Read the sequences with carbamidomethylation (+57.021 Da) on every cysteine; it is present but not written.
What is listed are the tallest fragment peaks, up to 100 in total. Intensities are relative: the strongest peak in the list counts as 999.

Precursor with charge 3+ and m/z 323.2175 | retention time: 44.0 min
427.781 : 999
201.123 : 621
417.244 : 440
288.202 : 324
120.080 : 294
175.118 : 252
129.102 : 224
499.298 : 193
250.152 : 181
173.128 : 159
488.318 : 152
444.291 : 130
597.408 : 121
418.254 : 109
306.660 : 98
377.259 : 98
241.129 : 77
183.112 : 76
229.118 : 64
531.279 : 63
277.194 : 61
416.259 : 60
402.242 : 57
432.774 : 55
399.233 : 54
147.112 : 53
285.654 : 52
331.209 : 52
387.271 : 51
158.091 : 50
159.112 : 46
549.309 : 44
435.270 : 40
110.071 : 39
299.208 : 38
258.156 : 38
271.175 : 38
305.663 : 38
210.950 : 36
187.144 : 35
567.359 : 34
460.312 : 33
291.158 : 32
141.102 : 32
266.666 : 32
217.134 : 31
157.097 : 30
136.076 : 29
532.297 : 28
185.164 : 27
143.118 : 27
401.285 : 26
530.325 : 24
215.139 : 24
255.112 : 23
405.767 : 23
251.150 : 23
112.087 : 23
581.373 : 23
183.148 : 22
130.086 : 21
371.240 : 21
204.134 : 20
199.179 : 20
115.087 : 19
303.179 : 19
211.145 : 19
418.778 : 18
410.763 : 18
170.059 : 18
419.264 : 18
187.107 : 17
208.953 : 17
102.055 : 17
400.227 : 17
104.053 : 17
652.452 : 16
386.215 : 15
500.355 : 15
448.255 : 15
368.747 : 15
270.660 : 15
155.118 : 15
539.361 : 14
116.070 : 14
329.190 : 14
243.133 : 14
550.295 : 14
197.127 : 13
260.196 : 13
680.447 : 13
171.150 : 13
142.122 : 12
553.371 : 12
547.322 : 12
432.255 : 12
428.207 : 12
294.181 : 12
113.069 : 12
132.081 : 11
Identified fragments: 175.118 = y1, 288.202 = y2, 387.271 = y3, 500.355 = y4, 597.408 = y5, 299.208 = y5^2, 377.259 = y6^2, 427.781 = y7^2, 215.139 = b2, 371.240 = b3, 581.373 = b5, 680.447 = b6, 158.091 = y1-NH3, 271.175 = y2-NH3, 368.747 = y6-NH3^2, 418.778 = y7-H2O^2, 419.264 = y7-NH3^2, 197.127 = b2-H2O, 187.144 = a2, 652.452 = a6, 112.087 = Imm-R-NH3
Assignment: LTRPLVLR
Probability correct: 0.99
Modifications: none | Formula: C44H82N14O10 | Calculated monoisotopic mass: 966.6338 Da | Mass error: -3.3 ppm | Intensity explained: 33% | Bonds covered: 7 of 7 | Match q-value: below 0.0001 | From protein: Copine-3 (Cpne3, G3I9G3) | Residues: 111-118 | Protein's organism: Cricetulus griseus | Neutral mass: 966.631 Da

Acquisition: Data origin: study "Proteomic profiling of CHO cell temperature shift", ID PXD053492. The biological material was derived from Cricetulus griseus. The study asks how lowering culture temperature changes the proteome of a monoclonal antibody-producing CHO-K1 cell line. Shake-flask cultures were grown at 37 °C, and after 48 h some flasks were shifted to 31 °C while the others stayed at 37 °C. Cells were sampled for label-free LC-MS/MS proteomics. Protease for the digest: trypsin. MS2 spectra: HCD, acquired on Orbitrap Eclipse.